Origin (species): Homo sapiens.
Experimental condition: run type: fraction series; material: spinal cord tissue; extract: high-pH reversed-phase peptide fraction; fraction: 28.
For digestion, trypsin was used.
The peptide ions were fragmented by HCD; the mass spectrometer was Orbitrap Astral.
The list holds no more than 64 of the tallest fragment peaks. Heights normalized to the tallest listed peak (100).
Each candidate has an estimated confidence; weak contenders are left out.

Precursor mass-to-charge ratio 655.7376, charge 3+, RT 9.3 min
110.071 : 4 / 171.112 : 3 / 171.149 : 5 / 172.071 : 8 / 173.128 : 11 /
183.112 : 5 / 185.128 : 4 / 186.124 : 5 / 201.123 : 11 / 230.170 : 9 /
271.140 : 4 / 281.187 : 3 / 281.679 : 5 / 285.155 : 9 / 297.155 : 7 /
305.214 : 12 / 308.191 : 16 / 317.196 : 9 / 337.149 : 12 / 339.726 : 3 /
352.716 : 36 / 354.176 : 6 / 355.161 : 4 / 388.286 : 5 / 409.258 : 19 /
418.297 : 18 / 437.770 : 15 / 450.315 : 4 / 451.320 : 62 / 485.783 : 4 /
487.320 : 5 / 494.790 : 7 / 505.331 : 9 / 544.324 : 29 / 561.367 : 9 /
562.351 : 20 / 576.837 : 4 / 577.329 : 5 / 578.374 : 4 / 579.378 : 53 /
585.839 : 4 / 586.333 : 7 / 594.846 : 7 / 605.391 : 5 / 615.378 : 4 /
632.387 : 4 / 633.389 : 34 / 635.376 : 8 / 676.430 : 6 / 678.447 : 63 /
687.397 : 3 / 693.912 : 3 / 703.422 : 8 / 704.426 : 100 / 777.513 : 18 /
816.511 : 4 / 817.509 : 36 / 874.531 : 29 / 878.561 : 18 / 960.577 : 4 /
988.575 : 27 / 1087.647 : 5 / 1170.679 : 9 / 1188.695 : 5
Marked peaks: int LG = 171.11; int GN = 172.07; int VT-CO = 173.13; int VT-H2O = 183.11; int AL = 185.13; int VT = 201.12; int GNV = 271.14; y(2)-NH3++ = 281.68; int LGN = 285.16; whole tag = 305.21; y(3)++ = 339.73; b(1) = 418.30; y(1) = 451.32; b(2)-H2O = 487.32; b(2) = 505.33; y(2)-H2O = 561.37; y(2)-NH3 = 562.35; y(2) = 579.38; a(3) = 605.39; b(3)-H2O = 615.38; b(3) = 633.39; a(4) = 676.43; y(3) = 678.45; b(4)-NH3 = 687.40; b(4) = 704.43; y(4) = 777.51; b(5) = 817.51; b(6) = 874.53; y(5) = 878.56; a(7) = 960.58; b(7) = 988.58; b(8) = 1087.65; b(9)-H2O = 1170.68; b(9) = 1188.70
Candidates:
1. [TMTpro]-LSQALGNVTVVQK[TMTpro] (prob. 0.99)
Formula: C75[13C]14H155N19[15N]4O25
Theoretical neutral mass: 1964.1916 Da
Backbone bonds with an ion: 12 of 12
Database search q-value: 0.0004
Source protein: ATP-dependent (S)-NAD(P)H-hydrate dehydratase (NAXD, Q8IW45)
Position in protein: 234-246
Organism: Homo sapiens
Precursor neutral mass: 1964.191 Da